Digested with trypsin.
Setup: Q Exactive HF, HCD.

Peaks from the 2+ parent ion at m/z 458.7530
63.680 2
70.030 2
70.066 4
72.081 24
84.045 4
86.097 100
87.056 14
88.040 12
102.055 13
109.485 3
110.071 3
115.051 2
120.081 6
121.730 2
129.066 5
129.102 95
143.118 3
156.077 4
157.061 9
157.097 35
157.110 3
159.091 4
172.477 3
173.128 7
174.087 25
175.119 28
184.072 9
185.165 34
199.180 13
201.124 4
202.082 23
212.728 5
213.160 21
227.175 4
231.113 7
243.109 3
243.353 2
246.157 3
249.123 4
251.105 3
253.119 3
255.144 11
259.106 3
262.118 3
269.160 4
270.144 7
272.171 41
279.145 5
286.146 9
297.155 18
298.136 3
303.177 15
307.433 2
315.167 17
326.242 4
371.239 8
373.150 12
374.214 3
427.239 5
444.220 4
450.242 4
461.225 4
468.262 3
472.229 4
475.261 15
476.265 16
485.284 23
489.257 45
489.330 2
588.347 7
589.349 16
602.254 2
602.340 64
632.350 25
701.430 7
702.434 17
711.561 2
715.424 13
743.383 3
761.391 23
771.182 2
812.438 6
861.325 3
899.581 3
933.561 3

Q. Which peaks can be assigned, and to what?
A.
84.045  immonium Q-NH3
86.097  immonium L/I
87.056  a1
157.110  y1-H2O
159.091  immonium W
174.087  a2
175.119  y1
184.072  b2-H2O
202.082  b2
297.155  b3-H2O
298.136  b3-NH3
303.177  y2
315.167  b3
450.242  precursor-NH3^2
472.229  y3-NH3
489.257  y3
602.340  y4
715.424  y5

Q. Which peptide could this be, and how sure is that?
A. NSILWQR
Probability correct: 0.99
Likely also present: LVIITAGAR [z=2] - b2 213.160, y2 246.157, b3 326.242, y4 374.214, y5 475.261, y6 588.347, y7 701.430